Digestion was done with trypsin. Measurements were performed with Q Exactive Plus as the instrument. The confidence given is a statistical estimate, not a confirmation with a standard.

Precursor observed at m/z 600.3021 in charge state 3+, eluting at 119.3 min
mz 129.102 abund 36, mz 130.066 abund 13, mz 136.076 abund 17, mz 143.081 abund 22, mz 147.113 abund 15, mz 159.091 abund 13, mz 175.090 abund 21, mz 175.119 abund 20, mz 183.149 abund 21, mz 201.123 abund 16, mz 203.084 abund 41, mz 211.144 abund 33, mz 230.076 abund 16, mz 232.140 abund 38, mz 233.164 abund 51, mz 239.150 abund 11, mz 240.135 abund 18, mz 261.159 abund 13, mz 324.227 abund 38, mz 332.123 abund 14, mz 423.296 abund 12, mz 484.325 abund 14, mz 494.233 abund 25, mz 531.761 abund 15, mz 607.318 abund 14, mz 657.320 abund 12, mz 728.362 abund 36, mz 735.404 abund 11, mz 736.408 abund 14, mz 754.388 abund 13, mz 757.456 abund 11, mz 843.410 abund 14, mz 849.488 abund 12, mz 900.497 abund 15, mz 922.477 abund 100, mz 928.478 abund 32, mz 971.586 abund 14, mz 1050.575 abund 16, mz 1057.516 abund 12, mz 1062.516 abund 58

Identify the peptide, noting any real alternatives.
1. IFDNMQKPAFIFDGR [0.99]

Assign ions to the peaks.
175.119 [y(1)], 232.140 [y(2)], 494.233 [y(4)], 607.318 [y(5)], 754.388 [y(6)], 922.477 [y(8)], 1050.575 [y(9)], 843.410 [y(14)(2+)], 261.159 [b(2)], 233.164 [a(2)]
Likely also present: AAESLADFFTK, 2+, precursor 600.30. Ions: 143.081 [b(2)], 147.113 [y(1)], 657.320 [y(5)], 728.362 [y(6)], 928.478 [y(8)], 1057.516 [y(9)]